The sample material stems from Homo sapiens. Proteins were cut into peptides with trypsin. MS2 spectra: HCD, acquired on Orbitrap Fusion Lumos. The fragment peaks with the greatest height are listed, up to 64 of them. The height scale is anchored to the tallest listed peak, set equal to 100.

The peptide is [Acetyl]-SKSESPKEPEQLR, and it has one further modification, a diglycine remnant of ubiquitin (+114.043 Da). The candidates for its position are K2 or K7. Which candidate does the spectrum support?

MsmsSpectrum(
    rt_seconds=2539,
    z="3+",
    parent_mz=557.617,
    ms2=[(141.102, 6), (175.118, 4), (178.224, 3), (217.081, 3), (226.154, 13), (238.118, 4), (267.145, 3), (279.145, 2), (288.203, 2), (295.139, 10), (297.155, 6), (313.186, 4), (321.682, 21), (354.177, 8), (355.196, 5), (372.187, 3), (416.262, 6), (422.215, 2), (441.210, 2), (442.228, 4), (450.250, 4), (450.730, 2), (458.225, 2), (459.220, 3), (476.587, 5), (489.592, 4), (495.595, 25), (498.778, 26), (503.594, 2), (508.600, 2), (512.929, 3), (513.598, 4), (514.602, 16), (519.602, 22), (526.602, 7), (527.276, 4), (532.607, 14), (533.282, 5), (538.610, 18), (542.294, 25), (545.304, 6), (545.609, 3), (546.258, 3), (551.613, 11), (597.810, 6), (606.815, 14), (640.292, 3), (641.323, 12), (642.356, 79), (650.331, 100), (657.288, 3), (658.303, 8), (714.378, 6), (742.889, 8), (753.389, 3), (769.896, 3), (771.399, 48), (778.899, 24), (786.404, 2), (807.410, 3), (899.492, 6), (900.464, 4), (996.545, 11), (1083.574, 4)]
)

Site assignment: K2 ([Acetyl]-SK[GG]SESPKEPEQLR). Checked against y8++ at 498.778, y9++ at 542.294 and y11++ at 650.331: K2 fits, no fit for K7.

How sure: 0.99
Peak annotations:
ion	m/z
y1 +R	175.118
y2 +L	288.203
y3 +Q	416.262
y4 +E	545.304
y5 +P	642.356
y5++	321.682
y6 +E	771.399
y7 +K	899.492
y7++	450.250
y8 +P	996.545
y8++	498.778
y9 +S	1083.574
y9++	542.294
y10++ +E	606.815
y11++ +S	650.331
y12+++ +K[GG]	514.602
b2 +[Acetyl]-SK[GG]	372.187
b3 +S	459.220
b7++	450.730
y6-H2O	753.389
y9-H2O++	533.282
y10-H2O++	597.810
y11-H2O++	641.323
b2-H2O	354.177
b3-H2O	441.210
b5-H2O	657.288
parent-H2O+++	551.613
int(SE)	217.081
int(PK)	226.154
int(SPK)	313.186
int(PKE)	355.196
int(ESPK)	442.228